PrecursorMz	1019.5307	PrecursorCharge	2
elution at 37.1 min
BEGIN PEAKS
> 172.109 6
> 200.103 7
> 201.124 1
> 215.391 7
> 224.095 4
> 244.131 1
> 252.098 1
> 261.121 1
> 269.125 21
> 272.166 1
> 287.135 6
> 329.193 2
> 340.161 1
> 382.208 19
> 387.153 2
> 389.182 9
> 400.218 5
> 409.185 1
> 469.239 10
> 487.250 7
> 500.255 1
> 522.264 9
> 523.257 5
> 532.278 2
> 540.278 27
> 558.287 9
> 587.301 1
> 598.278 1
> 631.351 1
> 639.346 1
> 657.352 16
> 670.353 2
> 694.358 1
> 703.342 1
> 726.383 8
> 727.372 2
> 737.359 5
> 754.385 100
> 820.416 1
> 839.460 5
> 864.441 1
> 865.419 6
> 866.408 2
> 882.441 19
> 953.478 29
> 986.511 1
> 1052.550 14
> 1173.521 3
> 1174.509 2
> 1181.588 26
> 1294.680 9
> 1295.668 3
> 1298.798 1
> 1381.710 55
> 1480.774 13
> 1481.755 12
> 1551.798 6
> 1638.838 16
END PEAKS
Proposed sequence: (+57.02)-AASISAVSLEVAQPGPSSGPR [0.65]
Precursor neutral mass: 2037.047 Da
Ions assigned: 329.193 is y3 | 754.385 is y8 | 882.441 is y9 | 953.478 is y10 | 1052.550 is y11 | 1181.588 is y12 | 1294.680 is y13 | 1480.774 is y15 | 1551.798 is y16 | 1638.838 is y17 | 200.103 is b2 | 287.135 is b3 | 400.218 is b4 | 487.250 is b5 | 558.287 is b6 | 657.352 is b7 | 986.511 is b10 | 737.359 is y8-NH3 | 865.419 is y9-NH3 | 269.125 is b3-H2O | 382.208 is b4-H2O | 469.239 is b5-H2O | 540.278 is b6-H2O | 639.346 is b7-H2O | 726.383 is b8-H2O | 839.460 is b9-H2O | 172.109 is a2 | 201.124 is SI internal

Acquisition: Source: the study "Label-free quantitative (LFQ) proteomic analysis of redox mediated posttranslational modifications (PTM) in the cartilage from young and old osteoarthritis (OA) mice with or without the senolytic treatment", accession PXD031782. The sample comes from Mus musculus. Experimental condition: strain: C57BL/6; material: knee joint cartilage; health: osteoarthritis (anterior cruciate ligament transection). Enzyme: trypsin. The instrument was Q Exactive HF.